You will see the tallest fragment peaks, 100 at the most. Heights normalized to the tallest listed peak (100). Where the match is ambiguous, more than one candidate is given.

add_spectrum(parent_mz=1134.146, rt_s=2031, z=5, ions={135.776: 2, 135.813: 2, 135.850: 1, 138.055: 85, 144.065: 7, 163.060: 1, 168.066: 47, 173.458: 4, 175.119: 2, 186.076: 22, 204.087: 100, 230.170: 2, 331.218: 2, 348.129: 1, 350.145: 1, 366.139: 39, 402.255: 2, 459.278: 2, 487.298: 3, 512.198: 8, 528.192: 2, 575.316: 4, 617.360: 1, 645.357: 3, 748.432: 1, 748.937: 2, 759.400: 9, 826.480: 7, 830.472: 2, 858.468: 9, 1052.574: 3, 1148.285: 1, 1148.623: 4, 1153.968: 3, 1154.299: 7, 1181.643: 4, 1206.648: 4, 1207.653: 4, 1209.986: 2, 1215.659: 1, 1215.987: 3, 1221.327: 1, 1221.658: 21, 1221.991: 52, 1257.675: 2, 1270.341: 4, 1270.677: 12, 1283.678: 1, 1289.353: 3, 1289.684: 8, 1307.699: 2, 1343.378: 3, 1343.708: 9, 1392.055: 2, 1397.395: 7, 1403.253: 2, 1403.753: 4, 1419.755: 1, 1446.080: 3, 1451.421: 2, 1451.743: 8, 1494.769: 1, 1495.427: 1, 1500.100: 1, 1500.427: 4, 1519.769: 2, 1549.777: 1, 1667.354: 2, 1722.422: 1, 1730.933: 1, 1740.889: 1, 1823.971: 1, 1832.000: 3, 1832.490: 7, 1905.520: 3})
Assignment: (+229.16)-TAGWNVPIGTLRPFLNWTGPPEPIEAAVAR plus an N-glycan near 2206 Da; its composition is open, taking the precursor as the M+1 isotope peak
Match probability: 90%
Assigned peaks: y1 +R at 175.119, y5 at 487.298, y8 +PIE at 826.480, y10 +PE at 1052.574, y11^2 +P at 575.316, y12 +G at 1206.648, y13 +T at 1307.699, b1 +(+229.16)-T at 331.218, b2 +A at 402.255, b3 +G at 459.278, b4 +W at 645.357, b5 +N at 759.400, b6 +V at 858.468, b12^2 at 748.432, y13-H2O at 1289.684, a4 at 617.360, a6 at 830.472, oxonium HexNAc fragment at 138.055, oxonium HexNAc fragment at 144.065, oxonium HexNAc-2H2O at 168.066, oxonium HexNAc-H2O at 186.076, oxonium HexNAc at 204.087, oxonium HexHexNAc at 366.139, oxonium HexHexNAcFuc at 512.198, oxonium Hex2HexNAc at 528.192, Y0^3 at 1153.968, Y1^3 at 1221.658, Y1+Fuc^3 at 1270.341, Y2^3 at 1289.353, Y3^3 at 1343.378, Y4^3 at 1397.395, intact tag at 230.170, b12^2 iso1 at 748.937, Y0^3 iso1 at 1154.299, y12 iso1 at 1207.653, Y1^3 iso1 at 1221.991, Y1+Fuc^3 iso1 at 1270.677, Y3^3 iso1 at 1343.708

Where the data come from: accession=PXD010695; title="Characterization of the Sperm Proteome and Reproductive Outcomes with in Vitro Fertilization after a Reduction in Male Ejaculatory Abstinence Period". Organism: Homo sapiens. The sample: material: sperm from semen; clinical group: normal. Digestion of the proteins employed trypsin. Setup: Orbitrap Fusion, HCD.